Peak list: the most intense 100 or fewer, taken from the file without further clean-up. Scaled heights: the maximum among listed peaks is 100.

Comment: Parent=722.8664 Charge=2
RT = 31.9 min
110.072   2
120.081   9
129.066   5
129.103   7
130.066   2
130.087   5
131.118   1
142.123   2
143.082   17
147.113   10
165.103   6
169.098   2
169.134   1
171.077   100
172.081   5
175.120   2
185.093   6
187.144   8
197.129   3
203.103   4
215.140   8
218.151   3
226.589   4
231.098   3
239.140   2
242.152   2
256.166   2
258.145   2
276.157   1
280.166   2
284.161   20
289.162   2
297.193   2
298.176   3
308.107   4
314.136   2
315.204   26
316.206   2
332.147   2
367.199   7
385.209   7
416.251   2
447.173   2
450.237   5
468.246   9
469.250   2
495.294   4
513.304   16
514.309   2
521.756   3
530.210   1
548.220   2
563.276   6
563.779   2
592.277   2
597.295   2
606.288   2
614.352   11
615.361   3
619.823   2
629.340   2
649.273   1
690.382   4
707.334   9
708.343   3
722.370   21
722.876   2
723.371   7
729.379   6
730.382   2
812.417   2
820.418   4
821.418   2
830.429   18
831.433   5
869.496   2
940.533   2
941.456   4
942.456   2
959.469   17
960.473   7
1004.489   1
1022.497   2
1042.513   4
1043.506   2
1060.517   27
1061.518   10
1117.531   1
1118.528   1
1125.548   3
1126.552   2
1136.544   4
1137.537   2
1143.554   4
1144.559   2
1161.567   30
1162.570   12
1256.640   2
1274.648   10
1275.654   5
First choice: ITTEASAGVETTPAP (prob. 90%)
Molecular formula: C61H101N15O25
Intensity explained: 35%
Observed mass: 1443.718 Da
Assignments: y3 284.16; y4 385.21; b2 215.14; b9 830.43; b10 959.47; b11 1060.52; b12 1161.57; y2-H2O 169.10; y4-H2O 367.20; y5-H2O 468.25; y6-H2O 597.30; b2-H2O 197.13; b3-H2O 298.18; b9-H2O 812.42; b10-H2O 941.46; b11-H2O 1042.51; b12-H2O 1143.55; a2 187.14; TTE-H2O internal 314.14; TTE internal 332.15; y5-H2O M+1 469.25; b9 M+1 831.43; b10-H2O M+1 942.46; b10 M+1 960.47; b11 M+1 1061.52; b12-H2O M+1 1144.56; b12 M+1 1162.57

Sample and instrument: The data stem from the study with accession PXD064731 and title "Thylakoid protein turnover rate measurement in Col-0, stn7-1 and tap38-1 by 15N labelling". organism=Arabidopsis thaliana. The sample: strain: Col-0; genotype: wild type; treatment: 15N metabolic labelling. enzyme=trypsin. Instrument: Orbitrap Exploris 240, HCD.